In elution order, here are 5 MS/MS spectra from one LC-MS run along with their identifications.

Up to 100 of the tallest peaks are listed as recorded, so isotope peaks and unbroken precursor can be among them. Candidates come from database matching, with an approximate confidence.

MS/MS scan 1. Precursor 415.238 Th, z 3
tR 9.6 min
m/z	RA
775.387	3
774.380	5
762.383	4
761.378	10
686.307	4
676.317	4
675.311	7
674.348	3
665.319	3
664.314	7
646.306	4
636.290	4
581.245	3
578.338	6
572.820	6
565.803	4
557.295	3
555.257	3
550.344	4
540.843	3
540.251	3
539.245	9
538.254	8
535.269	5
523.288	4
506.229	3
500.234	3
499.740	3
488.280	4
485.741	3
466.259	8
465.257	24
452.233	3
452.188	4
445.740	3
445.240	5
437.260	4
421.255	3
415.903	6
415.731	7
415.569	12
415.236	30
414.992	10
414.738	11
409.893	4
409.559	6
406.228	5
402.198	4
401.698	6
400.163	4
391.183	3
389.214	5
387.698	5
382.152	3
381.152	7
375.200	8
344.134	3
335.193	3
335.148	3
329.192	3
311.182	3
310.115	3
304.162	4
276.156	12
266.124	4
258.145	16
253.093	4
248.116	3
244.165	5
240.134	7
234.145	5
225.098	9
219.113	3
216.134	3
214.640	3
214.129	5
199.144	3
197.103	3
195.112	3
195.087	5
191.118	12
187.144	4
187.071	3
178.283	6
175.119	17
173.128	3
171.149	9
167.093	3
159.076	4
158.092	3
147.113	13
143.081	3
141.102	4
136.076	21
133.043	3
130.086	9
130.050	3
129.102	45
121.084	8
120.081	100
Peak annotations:
415.24  precursor^3
175.12  y1
415.57  precursor^3 M+1
761.38  y7
171.15  a2
572.82  y11^2
415.90  precursor^3 M+2
409.56  precursor-17^3
445.24  y8^2
523.29  y10^2
488.28  y4
409.89  precursor-17^3 M+1
762.38  y7 M+1
445.74  y8^2 M+1
199.14  b2
674.35  y6
158.09  y1-17
Matches:
- VVGVKSEGEIAR | probable
Formula: C53H94N16O18
Share of listed intensity explained: 18%

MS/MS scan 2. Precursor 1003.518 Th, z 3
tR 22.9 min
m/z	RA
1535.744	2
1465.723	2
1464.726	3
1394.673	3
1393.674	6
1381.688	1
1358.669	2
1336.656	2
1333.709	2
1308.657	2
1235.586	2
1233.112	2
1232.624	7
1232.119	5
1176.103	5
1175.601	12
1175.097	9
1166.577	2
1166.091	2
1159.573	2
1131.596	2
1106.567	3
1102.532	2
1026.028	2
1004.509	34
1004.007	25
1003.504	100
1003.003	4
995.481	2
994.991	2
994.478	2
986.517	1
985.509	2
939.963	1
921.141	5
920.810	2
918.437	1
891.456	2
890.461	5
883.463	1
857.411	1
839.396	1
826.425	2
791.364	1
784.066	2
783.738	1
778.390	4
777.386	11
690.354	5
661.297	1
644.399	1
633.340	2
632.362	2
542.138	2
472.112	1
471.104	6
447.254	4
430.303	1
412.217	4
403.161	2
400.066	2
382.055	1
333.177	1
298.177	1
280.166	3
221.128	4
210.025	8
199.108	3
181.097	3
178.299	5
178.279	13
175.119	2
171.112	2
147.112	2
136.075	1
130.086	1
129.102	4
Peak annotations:
1175.60  y23^2 M+1
1175.10  y23^2
1232.62  y24^2 M+1
1176.10  y23^2 M+2
921.14  y27^3 M+1
1232.12  y24^2
129.10  y1-18
221.13  a2
1358.67  y13
1166.09  y23-18^2
147.11  y1
1166.58  y23-17^2
826.43  y16^2
920.81  y27^3
130.09  y1-17
430.30  y4
644.40  y6
Matches:
- TFPTVNPTTGEVIGHVAEGDRADVDLAVK | probable
Formula: C131H210N36O45
Share of listed intensity explained: 17%

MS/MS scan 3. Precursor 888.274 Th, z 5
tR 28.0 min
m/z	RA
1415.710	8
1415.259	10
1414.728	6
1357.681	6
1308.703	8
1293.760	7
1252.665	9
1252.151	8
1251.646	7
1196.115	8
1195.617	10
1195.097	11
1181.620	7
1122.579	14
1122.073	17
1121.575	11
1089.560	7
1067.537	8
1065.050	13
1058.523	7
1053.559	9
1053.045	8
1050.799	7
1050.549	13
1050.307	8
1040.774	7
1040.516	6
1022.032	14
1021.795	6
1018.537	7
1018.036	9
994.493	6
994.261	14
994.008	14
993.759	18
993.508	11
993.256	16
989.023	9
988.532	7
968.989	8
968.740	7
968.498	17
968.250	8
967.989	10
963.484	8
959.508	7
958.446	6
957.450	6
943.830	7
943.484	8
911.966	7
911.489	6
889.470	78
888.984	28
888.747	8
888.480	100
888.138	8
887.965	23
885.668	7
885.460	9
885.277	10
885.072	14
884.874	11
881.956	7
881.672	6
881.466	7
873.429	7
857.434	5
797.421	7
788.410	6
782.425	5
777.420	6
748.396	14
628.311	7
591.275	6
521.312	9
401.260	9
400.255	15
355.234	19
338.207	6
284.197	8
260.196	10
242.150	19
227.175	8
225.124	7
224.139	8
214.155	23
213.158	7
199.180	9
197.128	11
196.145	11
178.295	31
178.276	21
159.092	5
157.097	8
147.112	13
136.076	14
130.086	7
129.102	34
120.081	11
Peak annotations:
129.10  y1-18
214.16  a2
242.15  b2
355.23  b3
1122.07  y19^2 M+1
136.08  immonium Y
885.07  precursor-17^5 M+1
1122.58  y19^2 M+2
147.11  y1
884.87  precursor-17^5
1121.58  y19^2
120.08  immonium F
260.20  y2
885.28  precursor-17^5 M+2
521.31  y9^2
224.14  b2-18
1053.05  y18^2
1252.15  y21^2 M+1
911.97  b17^2
1251.65  y21^2
130.09  y1-17
225.12  b2-17
959.51  b18-18^2
881.47  y15^2
988.53  y17^2
338.21  b3-17
Matches:
- QLLLTADDRVNPC[+57.0215]IGGVILFHETLYQKADDGRPFPQVIK | probable
Formula: C200H318N54O58S
Share of listed intensity explained: 26%

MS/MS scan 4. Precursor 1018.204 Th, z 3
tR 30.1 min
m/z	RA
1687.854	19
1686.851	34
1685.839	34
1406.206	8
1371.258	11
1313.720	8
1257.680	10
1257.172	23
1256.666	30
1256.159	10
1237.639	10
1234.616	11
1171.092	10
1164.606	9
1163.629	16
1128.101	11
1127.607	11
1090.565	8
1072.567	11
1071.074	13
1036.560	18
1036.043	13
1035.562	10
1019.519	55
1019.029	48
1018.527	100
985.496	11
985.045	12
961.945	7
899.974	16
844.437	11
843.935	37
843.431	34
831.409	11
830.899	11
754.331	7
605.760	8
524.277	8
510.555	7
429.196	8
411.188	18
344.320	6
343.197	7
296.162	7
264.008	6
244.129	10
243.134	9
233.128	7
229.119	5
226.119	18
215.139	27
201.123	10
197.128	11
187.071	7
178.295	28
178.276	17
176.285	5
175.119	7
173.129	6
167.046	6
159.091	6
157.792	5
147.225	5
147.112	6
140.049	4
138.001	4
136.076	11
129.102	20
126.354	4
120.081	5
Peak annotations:
843.94  y13^2 M+1
1685.84  y13
1686.85  y13 M+1
843.43  y13^2
1256.67  y10-18
215.14  a2
129.10  y1-18
1687.85  y13 M+2
411.19  b4-18
226.12  int(ATA-18)
899.97  y14^2
1071.07  y18^2
844.44  y13^2 M+2
1128.10  y19^2 M+1
1127.61  y19^2
1256.16  y22^2
244.13  int(ATA)
243.13  b2
429.20  b4
343.20  int(ATAV)
296.16  b3-18
147.11  y1
159.09  immonium W
Matches:
- EIADLGEALATAVIPQWQKDEQRETLK | probable
Formula: C134H218N36O45
Share of listed intensity explained: 39%

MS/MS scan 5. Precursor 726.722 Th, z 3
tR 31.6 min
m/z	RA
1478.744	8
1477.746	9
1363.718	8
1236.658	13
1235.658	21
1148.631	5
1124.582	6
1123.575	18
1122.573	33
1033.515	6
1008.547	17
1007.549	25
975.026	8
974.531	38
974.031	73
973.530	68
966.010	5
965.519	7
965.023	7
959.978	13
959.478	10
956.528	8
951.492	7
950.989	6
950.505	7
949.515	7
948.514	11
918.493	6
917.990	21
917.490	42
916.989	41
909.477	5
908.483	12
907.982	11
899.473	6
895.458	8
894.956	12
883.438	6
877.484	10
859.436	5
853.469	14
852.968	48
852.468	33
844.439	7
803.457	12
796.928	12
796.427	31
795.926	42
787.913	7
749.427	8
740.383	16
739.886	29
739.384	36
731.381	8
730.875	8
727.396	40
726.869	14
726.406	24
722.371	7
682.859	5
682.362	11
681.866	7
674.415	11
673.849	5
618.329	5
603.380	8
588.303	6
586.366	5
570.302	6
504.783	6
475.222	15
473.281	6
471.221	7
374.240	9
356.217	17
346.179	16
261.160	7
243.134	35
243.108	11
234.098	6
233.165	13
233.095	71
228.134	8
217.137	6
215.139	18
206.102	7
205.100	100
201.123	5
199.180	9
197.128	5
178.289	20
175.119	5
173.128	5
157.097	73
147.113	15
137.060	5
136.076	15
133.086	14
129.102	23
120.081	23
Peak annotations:
205.10  a2
974.03  y17^2 M+1
233.10  b2
973.53  y17^2
852.97  y15^2 M+1
917.49  y16^2 M+1
795.93  y14^2
916.99  y16^2
974.53  y17^2 M+2
739.38  y13^2
243.13  int(LE)
1122.57  y10
852.47  y15^2
796.43  y14^2 M+1
739.89  y13^2 M+1
1007.55  y9
120.08  immonium F
129.10  y1-18
1235.66  y11
917.99  y16^2 M+2
1123.58  y10 M+1
215.14  int(LE-28)
356.22  int(LEL)
1008.55  y9 M+1
740.38  y13^2 M+2
346.18  b3
475.22  b4
147.11  y1
853.47  y15^2 M+2
959.98  b17^2
1236.66  y11 M+1
908.48  y16-18^2 M+1
796.93  y14^2 M+2
803.46  y7
674.42  y6
243.11  int(NQ)
907.98  y16-18^2
682.36  y12^2
374.24  y3
1477.75  y13
1478.74  y13 M+1
731.38  y13-17^2 M+1
975.03  y17^2 M+3
730.88  y13-17^2
228.13  int(LN)
1363.72  y12
603.38  y5
471.22  int(NQLD)
965.02  y17-17^2
206.10  a2 M+1
965.52  y17-17^2 M+1
234.10  b2 M+1
588.30  b5
918.49  y16^2 M+3
570.30  b5-18
1124.58  y10 M+2
673.85  y12-17^2
682.86  y12^2 M+1
618.33  y11^2
Matches:
- TMLELLNQLDGFEATKNIK | confident
Formula: C96H160N24O31S
Share of listed intensity explained: 74%

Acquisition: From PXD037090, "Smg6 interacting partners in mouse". Species sampled: Mus musculus. The sample: material: chromatoid body from testis; genotype: Smg6 germ-cell conditional knockout (Ngn3-Cre); extract: DDX4 immunoprecipitation (chromatoid body isolation). Proteins were digested with trypsin. MS2 spectra: HCD, acquired on LTQ Orbitrap Elite.